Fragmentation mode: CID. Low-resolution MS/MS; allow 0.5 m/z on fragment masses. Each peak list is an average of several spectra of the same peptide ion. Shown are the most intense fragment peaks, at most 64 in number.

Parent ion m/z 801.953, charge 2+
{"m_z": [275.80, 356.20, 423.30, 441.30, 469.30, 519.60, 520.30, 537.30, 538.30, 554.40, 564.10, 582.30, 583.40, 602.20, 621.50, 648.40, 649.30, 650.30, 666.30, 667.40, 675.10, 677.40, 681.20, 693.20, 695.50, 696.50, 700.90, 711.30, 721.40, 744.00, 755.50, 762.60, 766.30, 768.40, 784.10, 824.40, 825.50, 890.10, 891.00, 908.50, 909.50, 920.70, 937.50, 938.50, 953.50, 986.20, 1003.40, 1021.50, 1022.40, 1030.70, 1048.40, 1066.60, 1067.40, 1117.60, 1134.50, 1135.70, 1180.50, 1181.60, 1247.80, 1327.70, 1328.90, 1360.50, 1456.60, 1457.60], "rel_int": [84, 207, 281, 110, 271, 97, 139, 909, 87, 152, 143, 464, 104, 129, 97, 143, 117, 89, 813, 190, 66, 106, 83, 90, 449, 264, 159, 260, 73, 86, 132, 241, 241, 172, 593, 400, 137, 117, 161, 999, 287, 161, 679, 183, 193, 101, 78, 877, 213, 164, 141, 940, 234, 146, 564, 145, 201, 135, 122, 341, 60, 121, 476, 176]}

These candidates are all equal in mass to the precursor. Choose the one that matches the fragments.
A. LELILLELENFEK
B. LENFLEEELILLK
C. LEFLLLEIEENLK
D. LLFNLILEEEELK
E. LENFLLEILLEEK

A; LELILLELENFEK. b and y ions that find a matching peak: 20 for A, 5 for B, 3 for C, 1 for D and 7 for E.

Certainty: firm
Peak annotations: {"356.20": "b3", "423.30": "y3", "441.30": "a4", "469.30": "b4", "520.30": "y4-NH3", "537.30": "y4", "538.30": "y4+i", "554.40": "a5", "582.30": "b5", "583.40": "b5+i", "666.30": "y5", "667.40": "y5+i", "677.40": "b6-H2O", "681.20": "y11(2+)", "695.50": "b6", "696.50": "b6+i", "824.40": "b7", "825.50": "b7+i", "908.50": "y7", "909.50": "y7+i", "937.50": "b8", "938.50": "b8+i", "1003.40": "y8-H2O", "1021.50": "y8", "1022.40": "y8+i", "1066.60": "b9", "1067.40": "b9+i", "1117.60": "y9-NH3", "1134.50": "y9", "1135.70": "y9+i", "1180.50": "b10", "1181.60": "b10+i", "1247.80": "y10", "1327.70": "b11", "1360.50": "y11", "1456.60": "b12", "1457.60": "b12+i"}